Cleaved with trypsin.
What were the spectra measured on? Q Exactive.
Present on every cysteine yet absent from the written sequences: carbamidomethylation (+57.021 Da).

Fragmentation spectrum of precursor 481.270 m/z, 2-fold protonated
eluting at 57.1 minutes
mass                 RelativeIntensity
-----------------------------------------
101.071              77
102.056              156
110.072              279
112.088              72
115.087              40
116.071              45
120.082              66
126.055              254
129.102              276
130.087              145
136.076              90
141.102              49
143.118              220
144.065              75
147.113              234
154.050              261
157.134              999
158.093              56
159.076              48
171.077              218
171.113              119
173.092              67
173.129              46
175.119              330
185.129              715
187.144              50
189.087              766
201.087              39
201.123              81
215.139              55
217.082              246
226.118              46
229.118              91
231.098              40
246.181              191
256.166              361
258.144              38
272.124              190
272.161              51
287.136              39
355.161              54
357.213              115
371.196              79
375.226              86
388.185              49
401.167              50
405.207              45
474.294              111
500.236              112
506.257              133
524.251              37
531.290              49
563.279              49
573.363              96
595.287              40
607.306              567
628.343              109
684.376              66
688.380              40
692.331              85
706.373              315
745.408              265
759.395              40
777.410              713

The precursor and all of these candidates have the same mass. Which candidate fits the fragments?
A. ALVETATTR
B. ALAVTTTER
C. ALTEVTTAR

The answer is B, ALAVTTTER. Matches among the b and y ions: 3 for A, 8 for B and 3 for C.

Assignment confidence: 0.99
Peak labels: 175.119: y1+ | 405.207: y3+ | 506.257: y4+ | 607.306: y5+ | 706.373: y6+ | 777.410: y7+ | 185.129: b2+ | 256.166: b3+ | 158.093: y1-NH3+ | 287.136: y2-NH3+ | 388.185: y3-NH3+ | 759.395: y7-H2O+ | 157.134: a2+ | 143.118: internal AV-CO | 171.113: internal AV | 173.129: internal VT-CO | 201.123: internal VT | 231.098: internal TE | 272.161: internal AVT | 102.056: Imm-E | 112.088: Imm-R-NH3
Probably mixed in: SEGDVVEVK, charge 2, m/z 481.25; its peaks: 147.113: y1+ | 217.082: b2+ | 246.181: y2+ | 375.226: y3+ | 474.294: y4+ | 573.363: y5+ | 745.408: y7+